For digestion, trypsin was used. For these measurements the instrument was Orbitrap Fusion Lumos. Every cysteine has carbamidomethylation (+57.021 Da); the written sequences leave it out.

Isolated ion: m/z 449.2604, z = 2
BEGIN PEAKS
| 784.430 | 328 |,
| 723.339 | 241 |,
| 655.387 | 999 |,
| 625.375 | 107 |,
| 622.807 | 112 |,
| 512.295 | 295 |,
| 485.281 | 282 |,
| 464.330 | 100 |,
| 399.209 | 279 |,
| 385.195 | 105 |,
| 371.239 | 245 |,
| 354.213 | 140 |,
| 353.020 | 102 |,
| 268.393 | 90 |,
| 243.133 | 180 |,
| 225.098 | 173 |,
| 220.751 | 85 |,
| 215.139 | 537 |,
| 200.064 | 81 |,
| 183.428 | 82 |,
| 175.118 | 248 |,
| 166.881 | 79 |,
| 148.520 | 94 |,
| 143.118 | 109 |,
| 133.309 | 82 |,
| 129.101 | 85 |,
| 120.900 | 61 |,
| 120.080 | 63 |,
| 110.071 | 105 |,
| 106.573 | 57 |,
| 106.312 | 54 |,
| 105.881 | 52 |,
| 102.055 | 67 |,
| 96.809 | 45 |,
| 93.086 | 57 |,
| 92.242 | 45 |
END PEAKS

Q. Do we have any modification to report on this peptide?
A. No, nothing to report.

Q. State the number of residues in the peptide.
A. Residues: 8.

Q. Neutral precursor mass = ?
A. 896.506 Da, obtained as 2 × (m/z − 1.00728).

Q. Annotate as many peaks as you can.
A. 175.12 (y_1 +R), 371.24 (y_3 +PV), 485.28 (y_4 +N), 655.39 (y_6 +GI), 784.43 (y_7 +E), 243.13 (b_2 +LE), 354.21 (y_3-NH3), 215.14 (a_2), 102.06 (immonium E)

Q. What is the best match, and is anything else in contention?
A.
1. LEGINPVR - 0.99

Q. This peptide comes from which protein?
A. DNA mimic protein DMP19 C-terminal domain-containing protein (Fjoh_0850, A5FLN4), residues 120 to 127.